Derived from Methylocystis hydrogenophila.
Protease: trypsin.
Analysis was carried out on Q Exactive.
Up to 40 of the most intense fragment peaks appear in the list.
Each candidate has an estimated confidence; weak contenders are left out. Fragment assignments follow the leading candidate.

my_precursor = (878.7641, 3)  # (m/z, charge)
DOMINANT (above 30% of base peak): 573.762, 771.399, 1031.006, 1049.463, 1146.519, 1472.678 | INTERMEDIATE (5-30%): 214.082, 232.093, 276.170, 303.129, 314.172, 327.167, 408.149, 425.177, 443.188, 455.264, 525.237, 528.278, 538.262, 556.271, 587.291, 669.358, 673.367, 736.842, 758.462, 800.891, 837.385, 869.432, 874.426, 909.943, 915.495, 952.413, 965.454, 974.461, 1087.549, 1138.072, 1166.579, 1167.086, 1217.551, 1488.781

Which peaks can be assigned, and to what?
y(7) = 587.29, y(9) = 837.39, y(10) = 952.41, y(11) = 1049.46, y(11)++ = 525.24, y(12) = 1146.52, y(12)++ = 573.76, y(13) = 1217.55, y(16) = 1472.68, y(16)++ = 736.84, y(17)++ = 800.89, y(18)++ = 874.43, y(19)++ = 909.94, y(20)++ = 974.46, y(21)++ = 1031.01, y(22)++ = 1087.55, y(23)++ = 1138.07, y(24)++ = 1166.58, b(3) = 232.09, b(4) = 303.13, b(16) = 1488.78, y(20)-H2O++ = 965.45, b(3)-H2O = 214.08, b(6)-H2O = 443.19, b(7)-H2O = 556.27, b(8)-H2O = 669.36, b(10)-H2O = 869.43, internal FK = 276.17, internal LEA = 314.17, internal PGTA = 327.17, y(24)++ isotope = 1167.09

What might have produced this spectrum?
* SSGAGTILEAFKPGTAPPDSYSGGGGPR	0.99

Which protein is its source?
Penicillin-binding protein 1A (F7D13_13975, A0ABX6ELZ7, Methylocystis rosea), residues 754 to 781 (not unique: other genes encoding it, 1).